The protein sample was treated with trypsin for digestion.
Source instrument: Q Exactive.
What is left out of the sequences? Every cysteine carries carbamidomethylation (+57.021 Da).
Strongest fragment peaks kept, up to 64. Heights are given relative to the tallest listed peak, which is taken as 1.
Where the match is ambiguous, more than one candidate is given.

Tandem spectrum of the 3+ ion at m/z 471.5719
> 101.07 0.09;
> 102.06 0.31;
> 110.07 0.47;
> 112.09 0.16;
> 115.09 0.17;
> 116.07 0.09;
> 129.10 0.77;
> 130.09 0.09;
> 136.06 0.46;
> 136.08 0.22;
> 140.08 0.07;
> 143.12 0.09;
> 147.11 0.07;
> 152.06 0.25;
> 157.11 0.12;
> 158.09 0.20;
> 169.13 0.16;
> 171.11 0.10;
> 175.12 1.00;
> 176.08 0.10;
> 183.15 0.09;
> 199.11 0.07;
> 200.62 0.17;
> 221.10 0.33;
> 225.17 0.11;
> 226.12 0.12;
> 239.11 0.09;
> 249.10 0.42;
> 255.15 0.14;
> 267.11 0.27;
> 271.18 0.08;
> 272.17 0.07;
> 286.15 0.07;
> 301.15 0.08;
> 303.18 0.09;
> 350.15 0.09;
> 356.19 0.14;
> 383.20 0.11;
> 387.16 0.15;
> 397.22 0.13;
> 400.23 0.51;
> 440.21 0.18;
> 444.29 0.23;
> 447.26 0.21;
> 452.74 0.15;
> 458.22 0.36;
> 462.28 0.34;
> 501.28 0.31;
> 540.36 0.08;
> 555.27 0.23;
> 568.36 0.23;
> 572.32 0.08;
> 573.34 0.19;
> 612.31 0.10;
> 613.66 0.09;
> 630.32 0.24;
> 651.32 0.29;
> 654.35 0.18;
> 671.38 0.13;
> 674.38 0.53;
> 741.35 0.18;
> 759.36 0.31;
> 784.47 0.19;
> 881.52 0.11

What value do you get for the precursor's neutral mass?
First m/z − 1.00728, then × 3: 1411.694 Da.

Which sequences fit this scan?
KAEEPVEETPQR - almost certain, 99%

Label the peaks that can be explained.
| m/z | ion |
|---|---|
| 101.07 | imm Q |
| 102.06 | imm E |
| 112.09 | imm R-NH3 |
| 157.11 | y1-H2O |
| 158.09 | y1-NH3 |
| 175.12 | y1 |
| 200.62 | y3²⁺ |
| 221.10 | b4-NH3²⁺ |
| 286.15 | y2-NH3 |
| 303.18 | y2 |
| 383.20 | y3-NH3 |
| 400.23 | y3 |
| 440.21 | b4-H2O |
| 458.22 | b4 |
| 501.28 | y4 |
| 555.27 | b5 |
| 612.31 | y5-H2O |
| 630.32 | y5 |
| 654.35 | b6 |
| 741.35 | y6-H2O |
| 759.36 | y6 |

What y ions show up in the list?
y1, y2, y3, y4, y5 and y6.

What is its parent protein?
PWWP domain-containing protein (crf4-3, Q7SH45), residues 349 to 360.

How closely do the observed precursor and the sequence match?
Expected m/z 471.5721; deviation -0.3 ppm.